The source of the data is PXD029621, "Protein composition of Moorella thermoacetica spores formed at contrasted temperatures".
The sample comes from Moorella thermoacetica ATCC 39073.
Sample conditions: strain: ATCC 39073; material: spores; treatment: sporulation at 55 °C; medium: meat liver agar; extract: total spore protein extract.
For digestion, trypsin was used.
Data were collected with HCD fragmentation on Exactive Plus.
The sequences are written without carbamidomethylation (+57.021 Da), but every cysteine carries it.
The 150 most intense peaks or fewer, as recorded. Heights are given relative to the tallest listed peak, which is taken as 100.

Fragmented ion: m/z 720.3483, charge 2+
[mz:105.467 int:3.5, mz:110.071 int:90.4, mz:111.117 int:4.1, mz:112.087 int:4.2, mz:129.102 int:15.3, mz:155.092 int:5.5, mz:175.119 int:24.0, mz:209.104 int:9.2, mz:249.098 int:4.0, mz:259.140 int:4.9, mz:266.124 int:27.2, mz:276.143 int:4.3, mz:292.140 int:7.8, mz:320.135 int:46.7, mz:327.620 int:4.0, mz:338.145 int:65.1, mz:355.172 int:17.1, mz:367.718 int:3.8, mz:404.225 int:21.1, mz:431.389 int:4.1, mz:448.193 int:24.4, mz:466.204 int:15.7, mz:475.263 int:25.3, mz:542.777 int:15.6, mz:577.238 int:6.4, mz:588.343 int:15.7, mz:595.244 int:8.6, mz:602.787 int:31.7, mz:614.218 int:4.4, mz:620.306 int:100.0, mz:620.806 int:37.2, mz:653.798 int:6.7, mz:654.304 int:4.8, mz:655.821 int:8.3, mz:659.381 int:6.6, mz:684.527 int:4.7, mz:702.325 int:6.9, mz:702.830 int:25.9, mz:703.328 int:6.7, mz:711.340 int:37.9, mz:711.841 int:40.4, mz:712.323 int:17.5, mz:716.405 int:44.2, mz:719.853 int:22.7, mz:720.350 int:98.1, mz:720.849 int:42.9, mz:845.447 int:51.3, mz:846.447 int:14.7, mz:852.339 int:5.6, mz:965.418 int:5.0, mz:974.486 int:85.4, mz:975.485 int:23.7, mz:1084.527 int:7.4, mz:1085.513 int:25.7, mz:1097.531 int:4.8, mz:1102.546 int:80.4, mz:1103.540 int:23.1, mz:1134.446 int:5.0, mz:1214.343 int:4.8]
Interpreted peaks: y1 +R at 175.12; y4 +GAT at 404.23; y5 +A at 475.26; y6 +I at 588.34; y7 +A at 659.38; y8 +G at 716.41; y9 +E at 845.45; y10 +E at 974.49; y11 +Q at 1102.55; y12++ +H at 620.31; y13++ +A at 655.82; b3 +EAH at 338.15; b4 +Q at 466.20; b5 +E at 595.24; b8 +EGA at 852.34; b9 +I at 965.42; y2-NH3 at 259.14; y11-H2O at 1084.53; y11-NH3 at 1085.51; y11-H2O++ at 542.78; b3-H2O at 320.14; b4-H2O at 448.19; b5-H2O at 577.24; precursor-H2O++ at 711.34; precursor-NH3++ at 711.84; precursor++ at 720.35; int. AH at 209.10; int. HQ at 266.12; imm H at 110.07; imm R-NH3 at 112.09; y12++ M+1 at 620.81; precursor++ M+1 at 720.85; y9 M+1 at 846.45; y10 M+1 at 975.49; y11 M+1 at 1103.54
Possible identities:
  EAHQEEGAIAGATR (0.99)
Calculated monoisotopic mass: 1438.6801 Da; Precursor error: +1.4 ppm; Stretches of unproven order: G11-T13